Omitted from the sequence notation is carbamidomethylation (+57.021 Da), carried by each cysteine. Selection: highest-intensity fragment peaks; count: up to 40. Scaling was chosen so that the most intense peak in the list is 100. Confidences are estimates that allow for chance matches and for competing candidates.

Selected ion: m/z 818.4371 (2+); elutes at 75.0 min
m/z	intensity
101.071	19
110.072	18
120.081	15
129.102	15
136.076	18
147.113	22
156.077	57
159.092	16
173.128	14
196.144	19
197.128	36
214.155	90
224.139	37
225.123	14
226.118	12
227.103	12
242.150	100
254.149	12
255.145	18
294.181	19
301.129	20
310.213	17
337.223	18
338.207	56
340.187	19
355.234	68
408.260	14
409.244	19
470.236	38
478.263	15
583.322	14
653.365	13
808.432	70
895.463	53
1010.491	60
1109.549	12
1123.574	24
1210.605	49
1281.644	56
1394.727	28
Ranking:
1. QLIASLDSPQLSQVH | 99%
Modifications: none
Chemical formula: C71H118N20O24
Intensity explained: 77%
Bonds covered: 11 of 14
Residues whose order the peaks leave open: Q1-L2, P9-Q10, S12-Q13
Annotation:
a1: 101.07
Imm-H: 110.07
y1: 156.08
a2: 214.16
b2-H2O: 224.14
b2-NH3: 225.12
PQ internal: 226.12
b2: 242.15
y2: 255.15
b3-H2O: 337.22
b3-NH3: 338.21
b3: 355.23
b4-H2O: 408.26
b4-NH3: 409.24
y4: 470.24
y5: 583.32
PQLSQV internal: 653.37
y7: 808.43
y8: 895.46
y9: 1010.49
y10: 1123.57
y11: 1210.61
y12: 1281.64
y13: 1394.73

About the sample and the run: The specimen is from Homo sapiens. Sample details: material: saliva; clinical group: healthy; fraction: 5. MS2 fragmentation method: HCD.